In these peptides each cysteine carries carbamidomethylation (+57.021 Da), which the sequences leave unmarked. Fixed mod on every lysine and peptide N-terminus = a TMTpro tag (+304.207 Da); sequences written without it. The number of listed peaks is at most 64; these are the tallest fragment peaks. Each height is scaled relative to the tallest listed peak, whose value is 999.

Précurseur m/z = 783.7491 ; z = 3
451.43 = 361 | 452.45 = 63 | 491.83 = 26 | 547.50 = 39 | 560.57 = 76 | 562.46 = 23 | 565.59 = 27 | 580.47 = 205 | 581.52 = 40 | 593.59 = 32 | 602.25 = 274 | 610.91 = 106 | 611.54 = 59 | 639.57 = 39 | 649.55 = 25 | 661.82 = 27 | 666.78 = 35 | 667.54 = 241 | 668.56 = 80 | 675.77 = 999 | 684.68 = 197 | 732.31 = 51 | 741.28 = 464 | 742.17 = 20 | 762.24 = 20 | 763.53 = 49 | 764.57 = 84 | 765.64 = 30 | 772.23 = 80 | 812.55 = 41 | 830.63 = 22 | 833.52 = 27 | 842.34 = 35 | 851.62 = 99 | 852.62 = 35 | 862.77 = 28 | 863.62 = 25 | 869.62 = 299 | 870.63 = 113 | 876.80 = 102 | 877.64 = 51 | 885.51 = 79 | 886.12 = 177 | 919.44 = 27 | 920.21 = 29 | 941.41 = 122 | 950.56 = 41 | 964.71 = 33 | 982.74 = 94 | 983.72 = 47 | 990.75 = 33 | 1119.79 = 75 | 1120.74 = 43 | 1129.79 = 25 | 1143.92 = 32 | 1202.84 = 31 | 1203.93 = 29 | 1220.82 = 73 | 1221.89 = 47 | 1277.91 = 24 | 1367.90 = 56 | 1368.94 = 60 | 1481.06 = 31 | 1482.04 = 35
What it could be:
  EISELNETFLSDSEK (confidence 0.99)
Modifications: only the fixed ones | Calculated monoisotopic mass: 2348.2244 Da | Precursor mass error: +0.4 ppm | Matched intensity: 80% | Bond coverage: 10 of 14 | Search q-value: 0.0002 | Protein match: GRIP and coiled-coil domain-containing protein 2 (GCC2, Q8IWJ2) | Protein positions: 436-450 | Taxon: Homo sapiens | Measured neutral mass: 2348.225 Da | Order not shown by the fragments: E1-I2, S3-E4, L5-N6, S11-D12
Ion assignments:
451.43 = 361 y1 | 452.45 = 63 y1 isotope | 491.83 = 26 unassigned | 547.50 = 39 b2 | 560.57 = 76 b7²⁺ | 562.46 = 23 unassigned | 565.59 = 27 y7²⁺ | 580.47 = 205 y2 | 581.52 = 40 y2 isotope | 593.59 = 32 unassigned | 602.25 = 274 b8-H2O²⁺ | 610.91 = 106 b8²⁺ | 611.54 = 59 unassigned | 639.57 = 39 unassigned | 649.55 = 25 y3-H2O | 661.82 = 27 unassigned | 666.78 = 35 unassigned | 667.54 = 241 y3 | 668.56 = 80 y3 isotope | 675.77 = 999 b9-H2O²⁺ | 684.68 = 197 b9²⁺ | 732.31 = 51 unassigned | 741.28 = 464 b10²⁺ | 742.17 = 20 unassigned | 762.24 = 20 unassigned | 763.53 = 49 b4 | 764.57 = 84 y4-H2O | 765.64 = 30 unassigned | 772.23 = 80 unassigned | 812.55 = 41 unassigned | 830.63 = 22 unassigned | 833.52 = 27 unassigned | 842.34 = 35 unassigned | 851.62 = 99 y5-H2O | 852.62 = 35 unassigned | 862.77 = 28 unassigned | 863.62 = 25 unassigned | 869.62 = 299 y5 | 870.63 = 113 y5 isotope | 876.80 = 102 b5 or b13-H2O²⁺ | 877.64 = 51 unassigned | 885.51 = 79 unassigned | 886.12 = 177 unassigned | 919.44 = 27 unassigned | 920.21 = 29 unassigned | 941.41 = 122 b14-H2O²⁺ | 950.56 = 41 unassigned | 964.71 = 33 y6-H2O | 982.74 = 94 y6 | 983.72 = 47 y6 isotope | 990.75 = 33 b6 | 1119.79 = 75 b7 | 1120.74 = 43 b7 isotope | 1129.79 = 25 y7 | 1143.92 = 32 unassigned | 1202.84 = 31 unassigned | 1203.93 = 29 unassigned | 1220.82 = 73 b8 | 1221.89 = 47 b8 isotope | 1277.91 = 24 unassigned | 1367.90 = 56 b9 | 1368.94 = 60 b9 isotope | 1481.06 = 31 b10 | 1482.04 = 35 b10 isotope

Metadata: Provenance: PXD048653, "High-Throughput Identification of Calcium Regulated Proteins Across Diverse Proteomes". The origin of the sample is Homo sapiens. Experimental condition: strain: HEK293T; material: cell lysate, soluble fraction after heating; treatment: thermal gradient 42-62 °C (PISA). Digestion of the proteins employed trypsin. Acquisition details: instrument Orbitrap Eclipse, fragmentation CID. Expect fragment mass errors of up to 0.5 m/z.